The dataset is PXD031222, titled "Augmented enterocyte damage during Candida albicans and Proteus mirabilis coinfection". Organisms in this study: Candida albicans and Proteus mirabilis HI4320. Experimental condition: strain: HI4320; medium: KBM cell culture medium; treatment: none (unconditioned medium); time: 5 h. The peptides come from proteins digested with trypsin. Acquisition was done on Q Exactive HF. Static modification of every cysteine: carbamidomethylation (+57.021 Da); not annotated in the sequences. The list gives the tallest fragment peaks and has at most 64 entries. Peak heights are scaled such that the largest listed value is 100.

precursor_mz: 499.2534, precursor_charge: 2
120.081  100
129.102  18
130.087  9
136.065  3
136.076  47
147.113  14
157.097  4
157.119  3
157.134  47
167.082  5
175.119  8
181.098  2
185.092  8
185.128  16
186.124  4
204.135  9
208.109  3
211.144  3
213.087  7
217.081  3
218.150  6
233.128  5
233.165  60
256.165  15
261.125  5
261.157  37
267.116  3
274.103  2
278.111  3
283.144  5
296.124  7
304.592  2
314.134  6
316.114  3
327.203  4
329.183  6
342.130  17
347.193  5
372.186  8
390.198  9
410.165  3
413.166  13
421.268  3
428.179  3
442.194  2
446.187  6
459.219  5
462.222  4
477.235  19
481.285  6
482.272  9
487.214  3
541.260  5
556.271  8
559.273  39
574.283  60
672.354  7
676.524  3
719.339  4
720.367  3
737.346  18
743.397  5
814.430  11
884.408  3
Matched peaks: 120.081 (Imm-F), 129.102 (y1-H2O), 130.087 (y1-NH3), 136.076 (Imm-Y), 147.113 (y1), 157.097 (int. PS-CO), 167.082 (int. PS-H2O), 185.092 (int. PS), 186.124 (y2-H2O), 204.135 (y2), 217.081 (int. SE), 233.128 (int. YP-CO), 233.165 (a2), 261.125 (int. YP), 261.157 (b2), 274.103 (int. SEG), 296.124 (int. PSE-H2O), 314.134 (int. PSE), 372.186 (y4-H2O), 390.198 (y4), 428.179 (int. PSEGG), 459.219 (y5-H2O), 477.235 (y5), 556.271 (y6-H2O), 574.283 (y6), 719.339 (b6-H2O), 737.346 (b6), 884.408 (y8)
Peptide: LFYPSEGGK
Probability correct: 99%
Not ruled out: none found
Mods: none
Formula: C47H68N10O14
Monoisotopic mass: 996.4916 Da
Share of listed intensity explained: 63%
Bonds covered: 8 of 8
Taxon: Proteus mirabilis
Observed mass: 996.492 Da
Probably mixed in: AIAALPDEAK, 2+, precursor 499.78. Ions: 185.128 (b2), 218.150 (y2), 256.165 (b3), 327.203 (b4), 347.193 (y3), 462.222 (y4), 559.273 (y5), 672.354 (y6), 743.397 (y7), 814.430 (y8)